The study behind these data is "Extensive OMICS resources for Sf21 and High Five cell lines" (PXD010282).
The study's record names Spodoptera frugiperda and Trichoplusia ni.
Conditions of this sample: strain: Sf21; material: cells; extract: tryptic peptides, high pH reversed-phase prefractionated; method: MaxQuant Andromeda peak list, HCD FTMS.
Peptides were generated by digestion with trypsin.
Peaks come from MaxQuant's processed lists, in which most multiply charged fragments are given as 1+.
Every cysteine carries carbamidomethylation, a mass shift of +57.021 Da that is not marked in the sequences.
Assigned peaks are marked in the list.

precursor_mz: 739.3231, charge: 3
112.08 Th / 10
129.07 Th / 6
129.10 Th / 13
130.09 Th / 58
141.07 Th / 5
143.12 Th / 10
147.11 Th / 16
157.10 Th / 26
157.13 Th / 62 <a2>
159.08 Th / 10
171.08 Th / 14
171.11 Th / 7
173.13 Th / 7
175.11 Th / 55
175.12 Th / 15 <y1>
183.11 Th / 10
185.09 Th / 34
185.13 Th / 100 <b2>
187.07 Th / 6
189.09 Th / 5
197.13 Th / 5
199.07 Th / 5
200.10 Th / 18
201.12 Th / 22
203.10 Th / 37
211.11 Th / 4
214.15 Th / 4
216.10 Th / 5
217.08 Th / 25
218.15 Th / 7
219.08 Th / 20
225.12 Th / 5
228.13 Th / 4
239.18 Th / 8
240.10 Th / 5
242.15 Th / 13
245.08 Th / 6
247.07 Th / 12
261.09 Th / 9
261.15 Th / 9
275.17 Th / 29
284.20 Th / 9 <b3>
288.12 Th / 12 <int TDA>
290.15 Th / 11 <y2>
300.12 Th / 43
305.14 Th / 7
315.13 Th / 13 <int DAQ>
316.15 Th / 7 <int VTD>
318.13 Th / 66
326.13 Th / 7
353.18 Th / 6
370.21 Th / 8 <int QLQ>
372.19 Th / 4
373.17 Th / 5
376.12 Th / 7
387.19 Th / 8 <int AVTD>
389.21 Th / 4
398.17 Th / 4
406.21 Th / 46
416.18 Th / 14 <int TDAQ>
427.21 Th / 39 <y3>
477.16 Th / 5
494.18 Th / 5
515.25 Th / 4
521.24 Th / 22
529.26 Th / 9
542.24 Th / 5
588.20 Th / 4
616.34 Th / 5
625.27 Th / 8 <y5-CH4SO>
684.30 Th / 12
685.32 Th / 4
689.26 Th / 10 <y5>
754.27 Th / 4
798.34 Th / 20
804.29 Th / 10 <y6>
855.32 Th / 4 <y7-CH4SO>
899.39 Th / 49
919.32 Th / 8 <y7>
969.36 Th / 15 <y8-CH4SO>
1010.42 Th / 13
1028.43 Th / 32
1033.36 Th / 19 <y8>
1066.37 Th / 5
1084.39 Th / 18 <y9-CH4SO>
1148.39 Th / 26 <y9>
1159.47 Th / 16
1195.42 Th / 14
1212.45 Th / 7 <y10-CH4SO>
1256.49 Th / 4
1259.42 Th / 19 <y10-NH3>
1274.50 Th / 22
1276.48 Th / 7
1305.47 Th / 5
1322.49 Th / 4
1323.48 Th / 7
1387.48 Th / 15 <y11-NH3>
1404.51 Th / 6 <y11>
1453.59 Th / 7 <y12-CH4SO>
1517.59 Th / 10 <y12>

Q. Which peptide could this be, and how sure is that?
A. IAVTDAQLQQN(deam)NDDM(ox)DHDR 0.95